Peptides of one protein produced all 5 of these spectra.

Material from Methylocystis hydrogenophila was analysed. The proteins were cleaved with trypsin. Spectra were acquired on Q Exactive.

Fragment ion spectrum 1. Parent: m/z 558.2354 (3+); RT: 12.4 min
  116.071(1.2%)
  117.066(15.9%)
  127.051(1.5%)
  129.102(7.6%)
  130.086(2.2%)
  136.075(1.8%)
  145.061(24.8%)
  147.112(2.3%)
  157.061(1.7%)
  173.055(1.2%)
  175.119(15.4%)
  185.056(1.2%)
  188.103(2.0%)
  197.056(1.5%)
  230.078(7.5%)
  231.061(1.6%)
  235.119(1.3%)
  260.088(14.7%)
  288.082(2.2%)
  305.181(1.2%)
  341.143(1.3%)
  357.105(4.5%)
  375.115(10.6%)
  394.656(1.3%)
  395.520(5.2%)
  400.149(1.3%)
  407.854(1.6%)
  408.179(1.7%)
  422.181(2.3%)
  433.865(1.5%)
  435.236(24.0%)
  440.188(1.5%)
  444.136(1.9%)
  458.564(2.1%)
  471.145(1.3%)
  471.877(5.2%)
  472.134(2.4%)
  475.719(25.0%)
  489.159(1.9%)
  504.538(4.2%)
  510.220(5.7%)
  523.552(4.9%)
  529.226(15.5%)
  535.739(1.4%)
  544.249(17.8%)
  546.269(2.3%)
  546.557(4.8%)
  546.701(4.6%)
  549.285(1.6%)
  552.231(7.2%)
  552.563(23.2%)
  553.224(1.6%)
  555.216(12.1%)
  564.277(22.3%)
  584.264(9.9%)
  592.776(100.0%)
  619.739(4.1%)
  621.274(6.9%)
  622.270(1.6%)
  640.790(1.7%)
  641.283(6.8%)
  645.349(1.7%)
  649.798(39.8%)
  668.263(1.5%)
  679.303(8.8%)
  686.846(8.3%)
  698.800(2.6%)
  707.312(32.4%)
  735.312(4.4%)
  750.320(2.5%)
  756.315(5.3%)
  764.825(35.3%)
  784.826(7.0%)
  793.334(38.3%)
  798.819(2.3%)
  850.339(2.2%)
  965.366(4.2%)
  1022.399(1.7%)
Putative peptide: SGDDNPHRDDEPYR - confident
Identified fragments: 592.776 [y9(2+)], 649.798 [y10(2+)], 793.334 [y13(2+)], 764.825 [y12(2+)], 707.312 [y11(2+)], 475.719 [y7(2+)], 145.061 [b2], 435.236 [y3], 552.563 [parent-NH3(3+)], 564.277 [y4], 544.249 [y8(2+)], 117.066 [a2], 529.226 [y13(3+)], 175.119 [y1], 260.088 [b3], 555.216 [b10(2+)], 375.115 [b4], 584.264 [y9-NH3(2+)], 679.303 [y5], 230.078 [int(DN)], 552.231 [parent-H2O(3+)], 784.826 [y13-NH3(2+)], 621.274 [int(PHRDD)], 641.283 [y10-NH3(2+)], 510.220 [y12(3+)], 756.315 [y12-NH3(2+)], 471.877 [y11(3+)], 546.701 [b10-NH3(2+)], 357.105 [b4-H2O], 619.739 [b11(2+)], 698.800 [y11-NH3(2+)], 750.320 [int(PHRDDE)], 472.134 [b5-NH3], 546.269 [y4-H2O], 288.082 [int(GDD)], 489.159 [b5], 136.075 [imm Y], 640.790 [y10-H2O(2+)], 231.061 [int(DD)], 668.263 [b12(2+)], 440.188 [b8(2+)], 127.051 [b2-H2O], 535.739 [y8-NH3(2+)], 471.145 [b5-H2O], 235.119 [int(PH)], 173.055 [int(GD)]

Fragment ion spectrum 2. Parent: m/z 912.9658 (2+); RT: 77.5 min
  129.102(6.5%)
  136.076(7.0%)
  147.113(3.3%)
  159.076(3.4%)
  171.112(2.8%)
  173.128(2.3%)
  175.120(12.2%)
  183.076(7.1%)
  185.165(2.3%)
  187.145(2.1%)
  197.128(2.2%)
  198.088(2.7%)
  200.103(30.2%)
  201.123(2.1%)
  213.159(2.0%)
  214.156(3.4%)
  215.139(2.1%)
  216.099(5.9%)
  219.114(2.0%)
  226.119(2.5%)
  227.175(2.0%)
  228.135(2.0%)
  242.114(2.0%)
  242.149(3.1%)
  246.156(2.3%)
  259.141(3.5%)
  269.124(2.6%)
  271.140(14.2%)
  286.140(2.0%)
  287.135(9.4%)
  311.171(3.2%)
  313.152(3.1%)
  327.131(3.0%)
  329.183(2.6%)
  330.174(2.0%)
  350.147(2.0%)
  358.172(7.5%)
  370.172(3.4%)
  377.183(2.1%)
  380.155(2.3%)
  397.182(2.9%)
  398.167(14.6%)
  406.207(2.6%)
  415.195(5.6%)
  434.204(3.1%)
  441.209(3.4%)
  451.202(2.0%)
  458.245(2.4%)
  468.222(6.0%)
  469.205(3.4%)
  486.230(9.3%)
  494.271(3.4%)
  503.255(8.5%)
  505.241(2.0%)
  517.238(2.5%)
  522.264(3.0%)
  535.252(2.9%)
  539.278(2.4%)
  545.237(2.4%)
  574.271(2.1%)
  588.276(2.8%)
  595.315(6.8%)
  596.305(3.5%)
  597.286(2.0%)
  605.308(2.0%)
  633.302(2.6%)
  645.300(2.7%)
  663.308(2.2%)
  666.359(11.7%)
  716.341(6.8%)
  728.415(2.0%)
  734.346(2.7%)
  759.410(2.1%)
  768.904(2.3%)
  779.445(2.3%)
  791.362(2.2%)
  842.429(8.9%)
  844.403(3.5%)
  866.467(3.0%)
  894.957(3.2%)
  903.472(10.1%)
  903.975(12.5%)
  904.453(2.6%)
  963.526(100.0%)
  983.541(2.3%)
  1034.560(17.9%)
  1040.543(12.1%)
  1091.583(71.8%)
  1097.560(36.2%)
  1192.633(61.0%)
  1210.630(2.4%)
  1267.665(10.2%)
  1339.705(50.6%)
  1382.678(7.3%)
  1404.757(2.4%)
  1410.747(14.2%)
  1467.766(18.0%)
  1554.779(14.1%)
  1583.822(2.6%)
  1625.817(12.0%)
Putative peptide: AQASGAFTGAPSLATTFAR - confident
Identified fragments: 963.526 [y9], 1091.583 [y11], 1192.633 [y12], 1339.705 [y13], 200.103 [b2], 1467.766 [y15], 1034.560 [y10], 398.167 [b5-NH3], 271.140 [b3], 1410.747 [y14], 1554.779 [y16], 903.975 [parent-H2O(2+)], 175.120 [y1], 1625.817 [y17], 666.359 [y6], 287.135 [int(QAS)], 486.230 [b6], 358.172 [b4], 183.076 [b2-NH3], 595.315 [y5], 716.341 [b8-H2O], 468.222 [b6-H2O], 216.099 [int(ASG)], 415.195 [b5], 844.403 [b10-H2O], 469.205 [b6-NH3], 494.271 [y4], 159.076 [int(AS)], 313.152 [int(GAPS)], 866.467 [y8], 397.182 [b5-H2O], 734.346 [b8], 198.088 [int(ASG-H2O)], 904.453 [parent-NH3(2+)], 269.124 [int(QAS-H2O)], 633.302 [b7], 226.119 [int(GAP)], 246.156 [y2], 173.128 [int(SL-CO)], 768.904 [y16-H2O(2+)], 779.445 [y7], 791.362 [b9], 201.123 [int(SL)], 377.183 [int(GAFT)], 219.114 [int(AF)], 605.308 [a7]

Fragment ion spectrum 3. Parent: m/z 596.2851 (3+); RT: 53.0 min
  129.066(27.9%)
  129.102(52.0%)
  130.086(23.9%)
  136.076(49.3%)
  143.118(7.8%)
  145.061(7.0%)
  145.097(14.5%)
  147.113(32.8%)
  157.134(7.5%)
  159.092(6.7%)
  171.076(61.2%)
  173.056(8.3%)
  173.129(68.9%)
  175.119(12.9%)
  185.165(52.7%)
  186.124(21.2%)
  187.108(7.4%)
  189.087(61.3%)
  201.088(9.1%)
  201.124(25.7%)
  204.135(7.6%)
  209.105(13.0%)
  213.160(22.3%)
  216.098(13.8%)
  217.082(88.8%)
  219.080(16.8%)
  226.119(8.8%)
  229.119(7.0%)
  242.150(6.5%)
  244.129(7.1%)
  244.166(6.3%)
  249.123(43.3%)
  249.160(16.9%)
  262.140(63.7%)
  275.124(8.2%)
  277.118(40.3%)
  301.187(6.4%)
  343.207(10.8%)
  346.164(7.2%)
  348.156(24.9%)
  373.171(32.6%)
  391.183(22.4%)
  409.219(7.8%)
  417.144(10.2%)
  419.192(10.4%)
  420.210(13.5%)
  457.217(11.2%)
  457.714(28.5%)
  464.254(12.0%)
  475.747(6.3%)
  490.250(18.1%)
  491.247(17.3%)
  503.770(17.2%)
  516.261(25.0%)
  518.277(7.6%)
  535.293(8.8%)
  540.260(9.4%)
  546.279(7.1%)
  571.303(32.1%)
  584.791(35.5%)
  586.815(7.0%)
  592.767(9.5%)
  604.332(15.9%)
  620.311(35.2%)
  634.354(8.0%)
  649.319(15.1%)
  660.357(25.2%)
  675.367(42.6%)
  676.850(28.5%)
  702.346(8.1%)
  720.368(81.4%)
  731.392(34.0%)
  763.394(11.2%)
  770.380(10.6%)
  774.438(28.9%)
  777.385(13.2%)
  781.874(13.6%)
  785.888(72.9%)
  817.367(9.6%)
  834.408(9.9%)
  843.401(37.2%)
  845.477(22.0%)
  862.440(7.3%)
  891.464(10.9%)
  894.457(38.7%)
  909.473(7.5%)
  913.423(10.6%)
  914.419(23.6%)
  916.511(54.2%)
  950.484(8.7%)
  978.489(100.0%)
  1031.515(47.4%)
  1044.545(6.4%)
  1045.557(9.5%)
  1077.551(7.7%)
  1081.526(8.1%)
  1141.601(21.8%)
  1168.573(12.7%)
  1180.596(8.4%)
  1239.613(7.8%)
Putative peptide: TDMSIAHHYAGLVEDK - confident
Identified fragments: 217.082 [b2], 720.368 [y13(2+)], 785.888 [y14(2+)], 173.129 [int(SI-CO)], 262.140 [y2], 189.087 [a2], 185.165 [int(LV-CO)], 129.102 [y1-H2O], 136.076 [imm Y], 1031.515 [y9], 894.457 [y8], 843.401 [y15(2+)], 584.791 [y10(2+)], 620.311 [y11(2+)], 731.392 [y7], 147.113 [y1], 373.171 [y3-H2O], 676.850 [y12(2+)], 129.066 [int(AG)], 201.124 [int(SI)], 660.357 [y6], 516.261 [y9(2+)], 130.086 [y1-NH3], 391.183 [y3], 213.160 [int(LV)], 490.250 [y4], 219.080 [int(MS)], 209.105 [int(AH)], 1168.573 [y10], 417.144 [b4-H2O], 592.767 [b11(2+)], 275.124 [int(HH)], 409.219 [int(SIAH)], 1239.613 [y11], 346.164 [int(AHH)], 244.129 [y2-H2O], 229.119 [int(VE)], 242.150 [int(AGL)]

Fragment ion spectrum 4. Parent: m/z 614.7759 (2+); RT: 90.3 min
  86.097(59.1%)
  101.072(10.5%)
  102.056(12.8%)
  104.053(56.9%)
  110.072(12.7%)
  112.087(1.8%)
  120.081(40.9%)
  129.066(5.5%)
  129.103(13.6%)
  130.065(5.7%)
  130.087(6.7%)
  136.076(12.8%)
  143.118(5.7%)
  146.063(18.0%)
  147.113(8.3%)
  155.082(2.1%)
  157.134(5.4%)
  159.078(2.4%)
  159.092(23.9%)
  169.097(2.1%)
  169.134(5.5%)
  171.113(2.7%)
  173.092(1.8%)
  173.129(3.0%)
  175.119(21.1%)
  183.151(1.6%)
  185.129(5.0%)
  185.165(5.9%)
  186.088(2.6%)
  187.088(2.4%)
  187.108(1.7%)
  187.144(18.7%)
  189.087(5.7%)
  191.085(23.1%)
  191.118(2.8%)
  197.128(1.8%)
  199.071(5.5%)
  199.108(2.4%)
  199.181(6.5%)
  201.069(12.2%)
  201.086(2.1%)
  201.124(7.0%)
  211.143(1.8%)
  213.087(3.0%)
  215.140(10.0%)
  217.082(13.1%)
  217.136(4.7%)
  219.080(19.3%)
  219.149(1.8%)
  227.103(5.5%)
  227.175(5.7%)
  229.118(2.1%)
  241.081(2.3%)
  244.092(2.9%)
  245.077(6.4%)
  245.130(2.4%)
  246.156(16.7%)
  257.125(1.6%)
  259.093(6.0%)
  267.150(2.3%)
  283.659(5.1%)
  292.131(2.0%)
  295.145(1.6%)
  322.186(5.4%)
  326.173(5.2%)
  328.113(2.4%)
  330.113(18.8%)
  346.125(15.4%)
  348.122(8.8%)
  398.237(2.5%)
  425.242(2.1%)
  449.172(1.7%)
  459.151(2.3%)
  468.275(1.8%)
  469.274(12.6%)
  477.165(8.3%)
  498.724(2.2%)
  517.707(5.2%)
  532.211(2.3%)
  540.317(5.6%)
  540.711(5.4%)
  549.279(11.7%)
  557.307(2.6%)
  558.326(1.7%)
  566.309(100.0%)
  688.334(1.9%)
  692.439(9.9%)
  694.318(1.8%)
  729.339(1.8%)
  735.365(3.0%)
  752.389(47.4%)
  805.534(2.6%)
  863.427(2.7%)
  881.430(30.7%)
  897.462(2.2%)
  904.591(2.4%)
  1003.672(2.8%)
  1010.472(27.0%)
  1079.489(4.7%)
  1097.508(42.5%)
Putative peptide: MSEEWPFFR - confident
Identified fragments: 566.309 [y4], 104.053 [imm M], 752.389 [y5], 1097.508 [y8], 120.081 [imm F], 881.430 [y6], 1010.472 [y7], 159.092 [imm W], 191.085 [a2], 175.119 [y1], 219.080 [b2], 330.113 [b3-H2O], 346.125 [int(SEE)], 217.082 [int(SE)], 102.056 [imm E], 201.069 [b2-H2O], 549.279 [y4-NH3], 348.122 [b3], 477.165 [b4], 259.093 [int(EE)], 189.087 [int(SE-CO)], 199.071 [int(SE-H2O)], 322.186 [y2], 283.659 [y4(2+)], 1079.489 [y8-H2O], 735.365 [y5-NH3], 863.427 [y6-H2O], 245.130 [int(PF)], 328.113 [int(SEE-H2O)], 267.150 [int(FF-CO)], 459.151 [b4-H2O], 241.081 [int(EE-H2O)], 112.087 [imm R-NH3], 449.172 [a4], 295.145 [int(FF)]

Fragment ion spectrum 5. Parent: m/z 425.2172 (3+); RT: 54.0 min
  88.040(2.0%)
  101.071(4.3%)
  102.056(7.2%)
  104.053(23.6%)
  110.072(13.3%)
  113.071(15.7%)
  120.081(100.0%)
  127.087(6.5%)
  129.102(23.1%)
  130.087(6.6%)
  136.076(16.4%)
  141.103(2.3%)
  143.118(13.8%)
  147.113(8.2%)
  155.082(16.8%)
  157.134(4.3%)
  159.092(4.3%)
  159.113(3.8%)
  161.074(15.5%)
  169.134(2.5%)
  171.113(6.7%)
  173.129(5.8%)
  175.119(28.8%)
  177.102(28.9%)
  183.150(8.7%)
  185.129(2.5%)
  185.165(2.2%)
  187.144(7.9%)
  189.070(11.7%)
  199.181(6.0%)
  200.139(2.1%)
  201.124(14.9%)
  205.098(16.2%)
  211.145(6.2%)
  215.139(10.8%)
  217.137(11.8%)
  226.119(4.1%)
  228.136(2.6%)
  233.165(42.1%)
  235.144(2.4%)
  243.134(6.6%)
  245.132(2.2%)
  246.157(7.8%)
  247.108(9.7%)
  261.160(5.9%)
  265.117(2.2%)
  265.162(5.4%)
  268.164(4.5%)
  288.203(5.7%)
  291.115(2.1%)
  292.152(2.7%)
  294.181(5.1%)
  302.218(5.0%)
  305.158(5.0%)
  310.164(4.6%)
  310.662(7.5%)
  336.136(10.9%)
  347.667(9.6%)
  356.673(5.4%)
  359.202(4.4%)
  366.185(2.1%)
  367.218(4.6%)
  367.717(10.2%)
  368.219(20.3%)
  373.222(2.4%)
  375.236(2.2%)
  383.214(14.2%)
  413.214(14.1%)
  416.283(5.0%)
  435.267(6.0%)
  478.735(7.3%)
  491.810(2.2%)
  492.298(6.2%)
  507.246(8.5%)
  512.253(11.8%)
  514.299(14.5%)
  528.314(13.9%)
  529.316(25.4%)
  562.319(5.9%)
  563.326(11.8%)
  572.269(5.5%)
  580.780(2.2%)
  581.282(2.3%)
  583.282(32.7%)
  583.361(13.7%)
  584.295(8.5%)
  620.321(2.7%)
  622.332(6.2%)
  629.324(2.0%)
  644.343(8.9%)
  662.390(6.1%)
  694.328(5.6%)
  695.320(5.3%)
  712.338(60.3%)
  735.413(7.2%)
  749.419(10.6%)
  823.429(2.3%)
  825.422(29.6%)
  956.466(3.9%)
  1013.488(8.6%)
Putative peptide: IFGMIEAEHAR - confident
Identified fragments: 120.081 [imm F], 712.338 [y6], 233.165 [a2], 825.422 [y7], 177.102 [int(FG-CO)], 175.119 [y1], 104.053 [imm M], 205.098 [int(FG)], 161.074 [int(GM-CO)], 383.214 [y3], 413.214 [y7(2+)], 110.072 [imm H], 217.137 [int(MI-CO)], 512.253 [y4], 189.070 [int(GM)], 336.136 [int(FGM)], 215.139 [int(IE-CO)], 347.667 [y6-H2O(2+)], 1013.488 [y9], 507.246 [y9(2+)], 246.157 [y2], 478.735 [y8(2+)], 102.056 [imm E], 243.134 [int(IE)], 261.160 [b2], 694.328 [y6-H2O], 572.269 [y10-NH3(2+)], 356.673 [y6(2+)], 956.466 [y8], 292.152 [y5(2+)], 581.282 [y10(2+) iso1], 580.780 [y10(2+)], 245.132 [int(MI)], 366.185 [y3-NH3]

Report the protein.
Phosphoenolpyruvate carboxylase (ppc, A0ABX6EIP3, Methylocystis rosea).

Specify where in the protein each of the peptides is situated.
AQASGAFTGAPSLATTFAR (121-139), SGDDNPHRDDEPYR (331-344), MSEEWPFFR (810-818), TDMSIAHHYAGLVEDK (831-846), IFGMIEAEHAR (852-862).

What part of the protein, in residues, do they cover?
Coverage = 69/936 residues = 7%.